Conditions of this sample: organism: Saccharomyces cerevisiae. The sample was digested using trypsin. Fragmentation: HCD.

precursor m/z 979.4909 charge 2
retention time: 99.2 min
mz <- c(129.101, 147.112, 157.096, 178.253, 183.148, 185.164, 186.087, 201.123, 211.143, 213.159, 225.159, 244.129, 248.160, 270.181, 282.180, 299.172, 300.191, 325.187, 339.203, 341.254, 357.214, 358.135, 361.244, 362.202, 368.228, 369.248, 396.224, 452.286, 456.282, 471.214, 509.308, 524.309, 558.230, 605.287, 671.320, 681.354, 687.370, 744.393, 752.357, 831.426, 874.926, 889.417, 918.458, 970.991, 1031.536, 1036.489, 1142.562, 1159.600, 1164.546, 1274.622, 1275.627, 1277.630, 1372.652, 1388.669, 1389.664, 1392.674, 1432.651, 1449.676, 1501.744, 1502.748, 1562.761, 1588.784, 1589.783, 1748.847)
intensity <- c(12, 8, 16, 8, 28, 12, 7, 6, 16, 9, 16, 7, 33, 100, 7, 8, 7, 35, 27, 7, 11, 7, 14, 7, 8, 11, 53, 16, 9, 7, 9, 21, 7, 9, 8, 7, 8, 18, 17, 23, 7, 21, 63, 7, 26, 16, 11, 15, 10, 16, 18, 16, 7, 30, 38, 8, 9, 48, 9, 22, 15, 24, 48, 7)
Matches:
#1 PINAIGDLQFHFQDNTK - firm, 99%
Precursor error: -1.1 ppm
Share of listed intensity explained: 35%
Bond coverage: 13 of 16
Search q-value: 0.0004
Specificity: one end was not made by the enzyme
Residues the ladder does not order: P1-I2, G6-D7, Q13-D14
Labelled peaks: y1-H2O 129.10, y1 147.11, a2 183.15, b2 211.14, y2 248.16, internal INA 299.17, b3 325.19, internal QDN 358.14, y3 362.20, a4 368.23, b4 396.22, b5 509.31, y5 605.29, b7 681.35, y6 752.36, y7 889.42, prec-NH3(2+) 970.99, y8 1036.49, y9 1164.55, y10 1277.63, y12-NH3 1432.65, y12 1449.68, y13 1562.76